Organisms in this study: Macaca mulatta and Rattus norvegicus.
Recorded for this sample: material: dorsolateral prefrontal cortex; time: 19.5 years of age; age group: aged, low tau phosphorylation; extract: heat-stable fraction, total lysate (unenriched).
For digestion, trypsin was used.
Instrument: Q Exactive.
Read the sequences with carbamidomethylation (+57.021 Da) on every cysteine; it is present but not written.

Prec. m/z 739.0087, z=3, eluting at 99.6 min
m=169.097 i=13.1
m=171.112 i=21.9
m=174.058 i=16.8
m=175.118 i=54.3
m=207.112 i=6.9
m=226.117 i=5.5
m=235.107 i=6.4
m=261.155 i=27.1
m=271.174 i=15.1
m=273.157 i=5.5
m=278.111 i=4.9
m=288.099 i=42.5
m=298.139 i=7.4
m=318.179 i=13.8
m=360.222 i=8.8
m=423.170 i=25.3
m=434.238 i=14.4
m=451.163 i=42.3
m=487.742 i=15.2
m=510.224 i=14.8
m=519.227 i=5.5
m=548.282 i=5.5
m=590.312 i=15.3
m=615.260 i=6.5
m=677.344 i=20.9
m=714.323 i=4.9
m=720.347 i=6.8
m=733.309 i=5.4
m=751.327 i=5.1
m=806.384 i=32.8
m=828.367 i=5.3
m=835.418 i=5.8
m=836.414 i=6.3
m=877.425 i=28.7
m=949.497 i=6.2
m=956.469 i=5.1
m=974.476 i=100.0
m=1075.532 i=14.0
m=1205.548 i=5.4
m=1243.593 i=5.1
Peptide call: GLFSSDSGIEM[Oxidation]TPAESTEVNK, confident
Modified residues: oxidation on M11
Molecular formula: C92H147N23O38S
Theoretical neutral mass: 2213.9998 Da
Mass error: +2.0 ppm
Explained intensity: 54%
Bonds covered: 11 of 20
Precursor neutral mass: 2214.004 Da
Assignments:
m=169.097 i=13.1 PA internal
m=171.112 i=21.9 b2
m=174.058 i=16.8 ?
m=175.118 i=54.3 ?
m=207.112 i=6.9 FS-CO internal
m=226.117 i=5.5 ?
m=235.107 i=6.4 FS internal
m=261.155 i=27.1 y2
m=271.174 i=15.1 ?
m=273.157 i=5.5 ?
m=278.111 i=4.9 ?
m=288.099 i=42.5 ?
m=298.139 i=7.4 PAE internal
m=318.179 i=13.8 b3
m=360.222 i=8.8 y3
m=423.170 i=25.3 ?
m=434.238 i=14.4 ?
m=451.163 i=42.3 ?
m=487.742 i=15.2 y9 2+
m=510.224 i=14.8 ?
m=519.227 i=5.5 ?
m=548.282 i=5.5 ?
m=590.312 i=15.3 y5
m=615.260 i=6.5 PAESTE internal
m=677.344 i=20.9 y6
m=714.323 i=4.9 ?
m=720.347 i=6.8 ?
m=733.309 i=5.4 b8-H2O
m=751.327 i=5.1 b8
m=806.384 i=32.8 y7
m=828.367 i=5.3 ?
m=835.418 i=5.8 ?
m=836.414 i=6.3 ?
m=877.425 i=28.7 y8
m=949.497 i=6.2 ?
m=956.469 i=5.1 y9-H2O
m=974.476 i=100.0 y9
m=1075.532 i=14.0 y10
m=1205.548 i=5.4 ?
m=1243.593 i=5.1 ?